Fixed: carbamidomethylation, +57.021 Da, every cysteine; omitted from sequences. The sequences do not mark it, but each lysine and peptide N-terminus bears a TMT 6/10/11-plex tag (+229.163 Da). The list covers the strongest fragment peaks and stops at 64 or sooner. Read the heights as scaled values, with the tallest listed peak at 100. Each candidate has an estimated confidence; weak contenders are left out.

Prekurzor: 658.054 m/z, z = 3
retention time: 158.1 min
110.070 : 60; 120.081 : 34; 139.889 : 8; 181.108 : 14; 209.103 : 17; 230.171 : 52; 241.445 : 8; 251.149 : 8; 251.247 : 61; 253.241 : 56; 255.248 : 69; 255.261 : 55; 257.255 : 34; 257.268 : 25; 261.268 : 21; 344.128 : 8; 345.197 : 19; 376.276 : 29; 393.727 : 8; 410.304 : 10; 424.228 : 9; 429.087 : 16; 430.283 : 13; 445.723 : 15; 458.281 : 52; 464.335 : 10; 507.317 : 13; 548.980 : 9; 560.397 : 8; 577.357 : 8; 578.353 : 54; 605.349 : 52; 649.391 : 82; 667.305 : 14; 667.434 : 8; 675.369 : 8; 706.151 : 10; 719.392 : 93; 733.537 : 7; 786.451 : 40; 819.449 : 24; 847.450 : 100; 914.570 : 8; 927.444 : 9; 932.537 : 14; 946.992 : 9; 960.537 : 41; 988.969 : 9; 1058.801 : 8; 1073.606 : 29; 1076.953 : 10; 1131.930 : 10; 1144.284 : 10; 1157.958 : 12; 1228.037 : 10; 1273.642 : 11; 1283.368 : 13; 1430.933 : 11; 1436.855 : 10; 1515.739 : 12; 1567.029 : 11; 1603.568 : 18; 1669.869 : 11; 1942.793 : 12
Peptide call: DLFNQLLIHAAMK, 0.99
Mods: only the fixed ones; Monoisotopic mass: 1971.1381 Da; Explained intensity: 53%; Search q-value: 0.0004
Identified fragments: y1 376.276, y2 507.317, y3 578.353, y4 649.391, y5 786.451, y5^2 393.727, b1 345.197, b2 458.281, b3 605.349, b4 719.392, b5 847.450, b6 960.537, a2 430.283, a3 577.357, a6 932.537, int(HA-CO) 181.108, int(HA) 209.103, int(IH) 251.149, imm. H 110.070, imm. F 120.081, whole tag 230.171

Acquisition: The material is from Cyprinodon variegatus. Conditions of this sample: run type: fraction series; material: liver; sex: male; TMT mix: 5 ethinyl estradiol 100 ng/L pools and 5 solvent control (DMSO) pools; time: 7 days exposure. Digestion was done with trypsin. The instrument in this experiment was LTQ Orbitrap Elite.